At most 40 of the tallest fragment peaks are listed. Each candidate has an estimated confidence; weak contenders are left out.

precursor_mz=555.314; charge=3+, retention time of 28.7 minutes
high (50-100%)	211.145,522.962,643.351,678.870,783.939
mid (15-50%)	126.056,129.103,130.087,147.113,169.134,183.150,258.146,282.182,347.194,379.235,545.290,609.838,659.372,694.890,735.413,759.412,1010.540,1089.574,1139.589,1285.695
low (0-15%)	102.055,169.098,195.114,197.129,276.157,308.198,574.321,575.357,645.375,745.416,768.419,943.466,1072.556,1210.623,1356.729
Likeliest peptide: PPLAPVPFRDQVAEK (0.99)
Explained intensity: 92%; Bonds covered: 10 of 14; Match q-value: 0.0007; Precursor neutral mass: 1662.920 Da; Termini: one end was not made by the enzyme; Order taken from the database: P5-V6, P7-D10
Annotation: {"102.055": "immonium E", "129.103": "y1-H2O", "130.087": "y1-NH3", "147.113": "y1", "169.098": "AP internal", "169.134": "PV-CO internal", "183.150": "PL-CO internal", "195.114": "b2", "197.129": "PV internal", "211.145": "PL internal", "258.146": "y2-H2O", "276.157": "y2", "282.182": "PLA internal", "308.198": "b3", "347.194": "y3", "379.235": "b4", "522.962": "y14³⁺", "545.290": "y9²⁺", "574.321": "y5", "575.357": "b6", "609.838": "b11²⁺", "643.351": "y11²⁺", "659.372": "b12²⁺", "678.870": "y12²⁺", "694.890": "b13²⁺", "735.413": "y13²⁺", "759.412": "b14²⁺", "783.939": "y14²⁺", "1072.556": "y9-NH3", "1089.574": "y9", "1285.695": "y11", "1356.729": "y12"}

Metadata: In terms of species, the sample is from Desulfofundulus sp. TPOSR. The sample: strain: TPOSR (DSM 110707); genome: GCF_011393055.1; material: cells; treatment: lactate (20 mM) as electron donor; time: mid-exponential phase. Enzyme used for proteolysis: trypsin. The instrument in this experiment was Orbitrap Exploris 480; ions were fragmented by HCD.